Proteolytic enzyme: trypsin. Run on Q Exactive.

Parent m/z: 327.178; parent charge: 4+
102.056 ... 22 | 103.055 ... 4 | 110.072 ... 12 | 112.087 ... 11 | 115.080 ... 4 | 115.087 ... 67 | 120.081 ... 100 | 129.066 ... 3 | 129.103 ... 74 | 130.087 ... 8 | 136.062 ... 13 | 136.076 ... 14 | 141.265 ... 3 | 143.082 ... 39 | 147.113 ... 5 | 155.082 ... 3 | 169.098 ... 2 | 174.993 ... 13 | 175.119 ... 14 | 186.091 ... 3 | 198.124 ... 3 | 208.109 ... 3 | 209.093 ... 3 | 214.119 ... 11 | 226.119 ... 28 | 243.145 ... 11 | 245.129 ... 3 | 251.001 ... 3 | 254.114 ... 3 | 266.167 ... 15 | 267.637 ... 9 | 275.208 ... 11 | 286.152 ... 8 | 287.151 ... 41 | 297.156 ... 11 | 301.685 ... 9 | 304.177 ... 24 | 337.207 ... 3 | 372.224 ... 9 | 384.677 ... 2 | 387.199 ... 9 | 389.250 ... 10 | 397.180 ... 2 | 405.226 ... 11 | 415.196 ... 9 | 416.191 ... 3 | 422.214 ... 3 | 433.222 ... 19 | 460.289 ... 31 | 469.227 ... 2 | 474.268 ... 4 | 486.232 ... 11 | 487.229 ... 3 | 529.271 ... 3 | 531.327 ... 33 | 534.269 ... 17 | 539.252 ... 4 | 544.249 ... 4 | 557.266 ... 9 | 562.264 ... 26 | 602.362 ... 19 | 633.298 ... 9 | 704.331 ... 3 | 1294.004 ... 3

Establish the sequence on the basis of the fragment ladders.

Precursor record: m/z 327.178 | charge 4+ | neutral mass 1304.683 Da.

y series, read from the C-terminus, beginning at water plus a proton (19.018):
y1 147.113: +128.095 = K
y2 275.208: +128.095 = K
y3 389.250: +114.042 = N
y4 460.289: +71.039 = A
y5 531.327: +71.038 = A
y6 602.362: +71.035 = A
Subtract the last y ion from the whole peptide (MH+): 703.33 = a gap (residues unknown)

Stepping through the b ions from the N-terminus, beginning from a proton (1.007):
b2 304.177: +303.170 = maybe F + R; order not shown
b3 433.222: +129.045 = E
b4 562.264: +129.042 = E
b5 633.298: +71.034 = A
b6 704.331: +71.033 = A

That gives {303.170}EEAAAAANKK; these steps do not settle the rest.

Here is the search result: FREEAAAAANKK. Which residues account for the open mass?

303.170 = FR (calculated 303.170)
Total: 1304.684 Da calculated, 1304.683 Da from the precursor.

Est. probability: 99%
Fragment annotation: 147.113 y1; 275.208 y2; 389.250 y3; 460.289 y4; 531.327 y5; 266.167 y5²⁺; 602.362 y6; 301.685 y6²⁺; 337.207 y7²⁺; 304.177 b2; 433.222 b3; 562.264 b4; 633.298 b5; 704.331 b6; 387.199 b11³⁺; 129.103 y1-H2O; 130.087 y1-NH3; 372.224 y3-NH3; 287.151 b2-NH3; 416.191 b3-NH3; 208.109 b3-H2O²⁺; 544.249 b4-H2O; 415.196 b8-NH3²⁺; 405.226 a3; 534.269 a4; 115.087 int. AA-CO; 143.082 int. AA; 214.119 int. AAA; 243.145 int. NK; 286.152 int. RE; 486.232 int. REEA; 102.056 imm(E); 112.087 imm(R-NH3); 120.081 imm(F)